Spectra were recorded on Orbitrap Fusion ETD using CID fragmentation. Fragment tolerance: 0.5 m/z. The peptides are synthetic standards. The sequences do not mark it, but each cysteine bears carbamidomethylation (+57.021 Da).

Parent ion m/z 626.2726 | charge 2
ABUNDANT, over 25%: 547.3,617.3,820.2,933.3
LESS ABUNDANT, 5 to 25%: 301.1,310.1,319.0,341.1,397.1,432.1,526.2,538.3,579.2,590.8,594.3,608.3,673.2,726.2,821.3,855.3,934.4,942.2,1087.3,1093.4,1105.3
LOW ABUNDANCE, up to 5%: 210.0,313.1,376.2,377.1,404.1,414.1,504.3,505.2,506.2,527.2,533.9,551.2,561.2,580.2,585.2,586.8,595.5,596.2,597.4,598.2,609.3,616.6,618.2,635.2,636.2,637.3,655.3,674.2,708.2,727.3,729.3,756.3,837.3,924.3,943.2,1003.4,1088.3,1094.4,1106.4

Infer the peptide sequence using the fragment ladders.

For precursor m/z 626.2726 and charge 2+: neutral mass 1250.531 Da.

The y ions, taken from the C-terminus, build up from water plus a proton (19.018):
y2 310.1: +291.1 = perhaps C(+57.02) + M, or K/Q + Y (order unknown)
y3 397.1: +87.0 = S
y4 526.2: +129.1 = E
y5 673.2: +147.0 = possibly F, or M(+15.99)
y6 820.2: +147.0 = F
y7 933.3: +113.1 = L/I
y8 1093.4: +160.1 = C(+57.02)
Step from the final y ion to the whole peptide (MH+): 158.1 = perhaps A + S, or G + T (order unknown)

b ions in order from the N-terminus, measured from a proton (1.007):
b(n) 319.0: +318.0 = a gap, not read here
b(n) 432.1: +113.1 = L/I
b(n) 579.2: +147.1 = F
b(n) 726.2: +147.0 = possibly F, or M(+15.99)
b(n) 855.3: +129.1 = E
b(n) 942.2: +86.9 = S
b(n) 1105.3: +163.1 = Y
Between the last b ion and the whole peptide (MH+ - H2O): 128.2 = K/Q

From these steps alone: [gap 158.1]CLF[gap 147.0]ESY(K/Q). L = Leu or Ile.

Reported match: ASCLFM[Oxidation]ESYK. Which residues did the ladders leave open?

158.1 Da is AS, whose residues add up to 158.069.
147.0 Da is M[Oxidation], whose residues add up to 147.035.
Peptide mass: 1250.531 Da (calculated).

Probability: 99%
Ion assignments: y2 (310.1) | y3 (397.1) | y4 (526.2) | y5 (673.2) | y6 (820.2) | y7 (933.3) | y8 (1093.4) | y8++ (547.3) | y9++ (590.8) | b3 (319.0) | b4 (432.1) | b5 (579.2) | b6 (726.2) | b7 (855.3) | b8 (942.2) | b9 (1105.3) | b3-H2O (301.1) | b4-H2O (414.1) | b5-H2O (561.2) | b6-H2O (708.2) | b7-H2O (837.3) | b8-H2O (924.3) | b9-H2O (1087.3) | a4 (404.1) | precursor-H2O++ (617.3) | y4 isotope (527.2) | b5 isotope (580.2) | y5 isotope (674.2) | b6 isotope (727.3) | y6 isotope (821.3) | y7 isotope (934.4) | b8 isotope (943.2) | b9-H2O isotope (1088.3) | y8 isotope (1094.4) | b9 isotope (1106.4)